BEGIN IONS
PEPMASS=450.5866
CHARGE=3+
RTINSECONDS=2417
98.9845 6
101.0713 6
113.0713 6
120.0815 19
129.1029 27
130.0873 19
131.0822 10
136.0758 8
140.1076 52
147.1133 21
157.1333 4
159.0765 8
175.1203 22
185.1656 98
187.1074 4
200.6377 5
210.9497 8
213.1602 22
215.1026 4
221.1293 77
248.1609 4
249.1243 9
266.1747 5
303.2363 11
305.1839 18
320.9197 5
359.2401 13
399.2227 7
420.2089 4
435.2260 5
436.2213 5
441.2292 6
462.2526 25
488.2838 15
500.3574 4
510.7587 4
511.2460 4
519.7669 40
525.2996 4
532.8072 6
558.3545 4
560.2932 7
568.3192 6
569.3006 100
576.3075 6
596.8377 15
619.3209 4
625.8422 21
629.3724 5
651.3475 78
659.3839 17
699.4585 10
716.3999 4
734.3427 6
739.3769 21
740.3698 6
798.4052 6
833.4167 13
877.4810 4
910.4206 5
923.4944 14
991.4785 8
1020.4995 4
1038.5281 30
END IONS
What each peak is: 129.1029 is y1-H2O, 130.0873 is y1-NH3, 131.0822 is int. GT-CO, 136.0758 is imm Y, 147.1133 is y1, 159.0765 is int. GT, 185.1656 is a2, 187.1074 is int. VD-CO, 213.1602 is b2, 215.1026 is int. VD, 248.1609 is y2, 305.1839 is y3, 399.2227 is int. VDK(+56.03), 420.2089 is y4, 462.2526 is y7(2+), 510.7587 is y8-H2O(2+), 519.7669 is y8(2+), 560.2932 is y9-H2O(2+), 569.3006 is y9(2+), 576.3075 is y5, 619.3209 is int. DK(+56.03)YR, 625.8422 is y10(2+), 739.3769 is y6, 923.4944 is y7, 1038.5281 is y8
First choice: VIVDK(+56.03)YRDGTK (prob. 90%)
Mods: propionylation on K5 | Monoisotopic mass: 1348.7351 Da | Share of listed intensity explained: 52% | Backbone bonds with an ion: 10 of 10 | Taxon: Homo sapiens | Observed mass: 1348.738 Da | Residues the ladder does not order: none

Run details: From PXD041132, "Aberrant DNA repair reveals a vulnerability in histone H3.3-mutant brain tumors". organism=Homo sapiens. Conditions of this sample: strain: U2OS; material: cells (histone gel bands from total extract). The proteins were cleaved with trypsin. The instrument was Q Exactive HF, and the fragmentation method was HCD.